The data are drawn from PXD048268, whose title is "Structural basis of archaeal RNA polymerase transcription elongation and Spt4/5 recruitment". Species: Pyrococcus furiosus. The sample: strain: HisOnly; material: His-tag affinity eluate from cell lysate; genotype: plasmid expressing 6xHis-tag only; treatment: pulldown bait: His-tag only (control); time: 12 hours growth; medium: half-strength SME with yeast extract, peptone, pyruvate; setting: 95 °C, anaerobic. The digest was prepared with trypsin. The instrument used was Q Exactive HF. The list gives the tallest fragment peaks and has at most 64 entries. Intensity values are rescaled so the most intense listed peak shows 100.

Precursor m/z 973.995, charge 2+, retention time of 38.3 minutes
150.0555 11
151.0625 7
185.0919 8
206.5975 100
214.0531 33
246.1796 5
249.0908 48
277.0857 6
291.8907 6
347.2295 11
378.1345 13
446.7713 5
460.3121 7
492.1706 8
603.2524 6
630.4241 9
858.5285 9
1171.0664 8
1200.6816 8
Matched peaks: 246.1796 is y2; 347.2295 is y3; 460.3121 is y4; 630.4241 is y6; 858.5285 is y8; 1200.6816 is y11; 249.0908 is b2; 378.1345 is b3; 492.1706 is b4; 185.0919 is b2-CH4SO
Best candidate: TM(ox)ENPSADNIEVAVITVK (prob. 99%)
PTMs: oxidation on M2
Monoisotopic mass: 1945.9667 Da
Share of listed intensity explained: 41%
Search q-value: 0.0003
Organism: Pyrococcus furiosus
Order not shown by the fragments: T1-M2, P5-A7, D8-I10, E11-V12, A13-V14, V17-K18